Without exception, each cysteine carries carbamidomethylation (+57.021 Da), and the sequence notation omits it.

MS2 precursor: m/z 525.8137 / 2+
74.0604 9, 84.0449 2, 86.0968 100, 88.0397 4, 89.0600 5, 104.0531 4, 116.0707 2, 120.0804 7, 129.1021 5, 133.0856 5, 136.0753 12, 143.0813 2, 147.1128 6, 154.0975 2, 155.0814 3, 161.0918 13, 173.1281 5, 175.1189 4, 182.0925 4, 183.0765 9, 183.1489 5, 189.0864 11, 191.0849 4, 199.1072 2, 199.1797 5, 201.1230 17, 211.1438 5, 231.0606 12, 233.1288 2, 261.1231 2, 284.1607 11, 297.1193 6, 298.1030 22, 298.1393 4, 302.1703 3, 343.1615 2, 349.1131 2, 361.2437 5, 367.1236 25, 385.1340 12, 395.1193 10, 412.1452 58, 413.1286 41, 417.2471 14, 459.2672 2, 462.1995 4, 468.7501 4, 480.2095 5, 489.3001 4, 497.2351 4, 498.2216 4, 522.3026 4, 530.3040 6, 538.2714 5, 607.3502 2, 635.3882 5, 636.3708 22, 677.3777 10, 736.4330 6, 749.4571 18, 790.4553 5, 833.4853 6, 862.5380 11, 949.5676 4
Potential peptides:
1. TSLLFQTLK [99%]
Chemical formula: C49H83N11O14 | Monoisotopic mass: 1049.6121 Da | Error: +0.7 ppm | Share of listed intensity explained: 38% | Bonds covered: 7 of 8 | Protein match: HECT-type E3 ubiquitin transferase (NEZAVI_LOCUS8442, A0A9P0MIR2)
Ion assignments:
y1 147.1128
y3 361.2437
y4 489.3001
y5 636.3708
y6 749.4571
y7 862.5380
y8 949.5676
b2 189.0864
b3 302.1703
y1-18 129.1021
b3-18 284.1607
a1 74.0604
a2 161.0918
immonium Q-17 84.0449
immonium L/I 86.0968
immonium F 120.0804

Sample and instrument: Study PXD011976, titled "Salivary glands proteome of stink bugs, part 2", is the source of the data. Biological source: Nezara viridula. The sample: material: salivary glands; sex and stage: mature female; extract: soluble protein extract, trypsin digest. Enzyme used for proteolysis: trypsin. Mass spectrometer used: Q Exactive Plus.